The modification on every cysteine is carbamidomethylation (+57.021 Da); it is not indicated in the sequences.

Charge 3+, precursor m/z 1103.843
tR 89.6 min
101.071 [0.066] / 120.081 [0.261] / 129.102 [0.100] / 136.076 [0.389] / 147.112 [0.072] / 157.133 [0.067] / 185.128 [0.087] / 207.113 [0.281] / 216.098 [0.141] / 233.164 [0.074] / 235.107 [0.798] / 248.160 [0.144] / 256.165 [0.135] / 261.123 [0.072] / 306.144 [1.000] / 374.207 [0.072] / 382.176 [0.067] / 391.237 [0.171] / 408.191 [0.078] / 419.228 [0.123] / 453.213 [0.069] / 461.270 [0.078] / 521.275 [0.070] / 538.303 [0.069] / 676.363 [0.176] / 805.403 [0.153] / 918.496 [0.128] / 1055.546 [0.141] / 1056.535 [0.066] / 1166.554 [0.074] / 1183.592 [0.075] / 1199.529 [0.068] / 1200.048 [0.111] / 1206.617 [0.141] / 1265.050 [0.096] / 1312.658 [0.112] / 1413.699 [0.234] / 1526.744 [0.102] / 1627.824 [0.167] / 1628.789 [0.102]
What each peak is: 147.112 [y1 +K] | 248.160 [y2 +T] | 461.270 [y4 +NV] | 676.363 [y6 +SQ] | 805.403 [y7 +E] | 918.496 [y8 +L] | 1055.546 [y9 +H] | 1183.592 [y10 +Q] | 1312.658 [y11 +E] | 1413.699 [y12 +T] | 1627.824 [y14 +TL] | 1199.529 [y20^2] | 1265.050 [y21^2 +M] | 235.107 [b2 +YA] | 306.144 [b3 +A] | 419.228 [b4 +L] | 129.102 [y1-H2O] | 207.113 [a2] | 157.133 [internal-AL-CO] | 185.128 [internal-AL] | 216.098 [internal-SQ] | 256.165 [internal-AAL] | 101.071 [imm(Q)] | 120.081 [imm(F)] | 136.076 [imm(Y)]
Proposed peptide: YAALFSQMSYEEMMTLTEQHLESQNVTK
Estimated confidence: 99%
Competing matches: none close
Mods: none
Molecular formula: C143H221N35O49S3
Theoretical neutral mass: 3308.5040 Da
Intensity explained: 79%
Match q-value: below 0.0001
Protein match: Protein Smaug homolog 2 (SAMD4B, Q5PRF9)
Protein's organism: Homo sapiens
Precursor neutral mass: 3308.507 Da

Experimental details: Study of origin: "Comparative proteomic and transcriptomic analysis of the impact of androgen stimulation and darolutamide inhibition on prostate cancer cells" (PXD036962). Species sampled: Homo sapiens. Experimental condition: strain: VCaP; material: prostate cancer cell line. Digestion: trypsin. Mass spectrometer Q Exactive Plus, fragmentation HCD.